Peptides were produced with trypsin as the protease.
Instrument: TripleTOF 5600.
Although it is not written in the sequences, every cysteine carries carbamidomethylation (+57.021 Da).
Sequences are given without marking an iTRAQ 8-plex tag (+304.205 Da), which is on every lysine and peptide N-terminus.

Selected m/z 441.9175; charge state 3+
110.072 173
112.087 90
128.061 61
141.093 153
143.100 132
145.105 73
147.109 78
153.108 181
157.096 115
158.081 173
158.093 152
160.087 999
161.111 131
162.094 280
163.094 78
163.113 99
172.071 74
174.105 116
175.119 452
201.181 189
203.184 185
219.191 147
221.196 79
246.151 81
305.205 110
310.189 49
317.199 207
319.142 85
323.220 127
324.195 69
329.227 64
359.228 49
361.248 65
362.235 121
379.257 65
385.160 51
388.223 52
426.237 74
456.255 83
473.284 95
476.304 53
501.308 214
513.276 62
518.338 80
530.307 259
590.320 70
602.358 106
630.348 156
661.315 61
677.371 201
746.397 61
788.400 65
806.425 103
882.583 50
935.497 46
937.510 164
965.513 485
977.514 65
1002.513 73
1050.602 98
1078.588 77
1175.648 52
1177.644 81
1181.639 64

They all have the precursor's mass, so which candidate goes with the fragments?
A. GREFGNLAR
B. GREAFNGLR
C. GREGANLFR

Candidate A. Count the b and y ions that match: 12 for A, 6 for B and 7 for C.

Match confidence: secure, 99%
Peak assignments: imm. R-NH3 112.087; y1-NH3 158.093; y1 175.119; y2 246.151; internal FGN 319.142; b3++ 324.195; b1 362.235; b5++ 426.237; y4-NH3 456.255; y4 473.284; b2-NH3 501.308; y5-NH3 513.276; b2 518.338; y5 530.307; b3-NH3 630.348; y6 677.371; y7-H2O 788.400; y7 806.425; b6 965.513; a7 1050.602; b7 1078.588